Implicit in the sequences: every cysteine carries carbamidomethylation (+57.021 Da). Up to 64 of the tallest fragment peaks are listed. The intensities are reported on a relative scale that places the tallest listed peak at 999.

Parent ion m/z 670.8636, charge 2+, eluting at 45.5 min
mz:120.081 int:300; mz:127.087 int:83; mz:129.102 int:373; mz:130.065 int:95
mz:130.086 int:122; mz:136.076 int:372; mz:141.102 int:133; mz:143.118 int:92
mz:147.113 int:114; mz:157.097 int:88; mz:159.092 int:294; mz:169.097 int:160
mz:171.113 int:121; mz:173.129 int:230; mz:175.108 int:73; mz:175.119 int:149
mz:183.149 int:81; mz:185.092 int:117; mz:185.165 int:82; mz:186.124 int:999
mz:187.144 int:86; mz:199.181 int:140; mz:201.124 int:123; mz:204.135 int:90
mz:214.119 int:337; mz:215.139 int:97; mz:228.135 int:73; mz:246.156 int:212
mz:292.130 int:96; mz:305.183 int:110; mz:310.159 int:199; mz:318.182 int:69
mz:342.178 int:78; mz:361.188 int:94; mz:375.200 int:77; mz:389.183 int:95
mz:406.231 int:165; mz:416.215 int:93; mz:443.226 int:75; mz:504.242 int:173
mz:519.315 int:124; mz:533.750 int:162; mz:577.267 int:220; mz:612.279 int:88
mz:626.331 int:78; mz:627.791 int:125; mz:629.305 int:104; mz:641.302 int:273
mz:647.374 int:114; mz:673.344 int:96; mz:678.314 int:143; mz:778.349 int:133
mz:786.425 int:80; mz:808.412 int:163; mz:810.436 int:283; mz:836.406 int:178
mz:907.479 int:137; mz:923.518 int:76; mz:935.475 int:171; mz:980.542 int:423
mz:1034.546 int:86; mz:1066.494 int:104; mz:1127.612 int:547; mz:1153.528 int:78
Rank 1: NVFGLYQLTTGK
Conf.: secure
Error: -0.7 ppm; Matched intensity: 49%; From protein: small monomeric GTPase (Sar1, Q9VD29); Residues: 144-155; Protein's organism: Drosophila melanogaster; Observed mass: 1339.713 Da
Assigned peaks: Imm-F 120.081; y1-H2O 129.102; y1-NH3 130.086; Imm-Y 136.076; int GL-CO 143.118; y1 147.113; int GL 171.113; a2 186.124; int LT-CO 187.144; y2 204.135; b2 214.119; int LT 215.139; int YQ 292.130; y3 305.183; int FGL 318.182; b3 361.188; y4 406.231; y5 519.315; y6 647.374; y7 810.436; y8 923.518; y9 980.542; y10 1127.612

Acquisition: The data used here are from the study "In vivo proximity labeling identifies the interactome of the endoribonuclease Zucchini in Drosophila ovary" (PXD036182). The origin of the sample is Drosophila melanogaster. Conditions of this sample: material: ovary; genotype: transgenic Zucchini-TurboID; treatment: bait: Zucchini-TurboID; extract: streptavidin-enriched biotinylated peptides. Digestion of the proteins employed trypsin. Instrument = Orbitrap Eclipse; fragmentation = HCD.